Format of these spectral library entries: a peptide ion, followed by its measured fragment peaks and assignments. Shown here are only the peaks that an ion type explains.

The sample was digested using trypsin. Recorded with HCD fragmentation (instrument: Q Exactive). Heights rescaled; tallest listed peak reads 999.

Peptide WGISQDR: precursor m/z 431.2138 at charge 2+
m=86.097;h=999 "immonium L/I"
m=159.092;h=206 "immonium W"
m=505.236;h=144 "y4"
m=175.119;h=144 "y1"
m=675.341;h=128 "y6"
m=422.701;h=75 "p-NH3(2+)"
m=244.108;h=66 "b2"
m=618.319;h=61 "y5"
m=84.045;h=59 "immonium Q-NH3"
m=201.123;h=45 "int(IS)"
Estimated probability: 99%